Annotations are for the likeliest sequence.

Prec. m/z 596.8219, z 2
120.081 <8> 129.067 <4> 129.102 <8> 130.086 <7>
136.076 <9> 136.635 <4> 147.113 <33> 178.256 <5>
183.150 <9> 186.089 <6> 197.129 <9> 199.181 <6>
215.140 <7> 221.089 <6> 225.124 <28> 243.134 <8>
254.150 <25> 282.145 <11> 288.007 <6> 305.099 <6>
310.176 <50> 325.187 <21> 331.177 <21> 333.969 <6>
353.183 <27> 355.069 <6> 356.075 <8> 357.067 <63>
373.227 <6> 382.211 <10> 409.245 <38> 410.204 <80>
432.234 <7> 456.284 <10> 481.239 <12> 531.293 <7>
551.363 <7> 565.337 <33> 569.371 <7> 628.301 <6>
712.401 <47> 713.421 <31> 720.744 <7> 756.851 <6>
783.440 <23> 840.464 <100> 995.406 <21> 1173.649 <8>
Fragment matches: y1 +K = 147.113 | y2 +Y = 310.176 | y3 +V = 409.245 | y5 +GV = 565.337 | y6 +F = 712.401 | y7 +A = 783.440 | y8 +G = 840.464 | b2 +[Gln->pyro-Glu]-QL = 225.124 | b3 +G = 282.145 | b4 +A = 353.183 | b5 +G = 410.204 | b6 +A = 481.239 | y1-H2O = 129.102 | y1-NH3 = 130.086 | a2 = 197.129 | a3 = 254.150 | a4 = 325.187 | a5 = 382.211 | int GA = 129.067 | int GAG = 186.089 | F immonium = 120.081 | Y immonium = 136.076
Best candidate: [Gln->pyro-Glu]-QLGAGAFGVVYK [near certain, 99%]
Mods: cyclisation to pyroglutamate on the N-terminus | Error: +0.4 ppm | Bond coverage: 9 of 11 | Observed mass: 1191.629 Da | Order taken from the database: Q1-L2, G8-V9

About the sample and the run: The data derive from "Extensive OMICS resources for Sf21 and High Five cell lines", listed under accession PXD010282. The study's record names Spodoptera frugiperda and Trichoplusia ni. Experimental condition: strain: High Five; material: cells; extract: tryptic peptides, high pH reversed-phase prefractionated; method: MaxQuant Andromeda peak list, HCD FTMS. Digestion: trypsin. Fragment m/z values are singly charged equivalents where a charge could be assigned, and as recorded otherwise.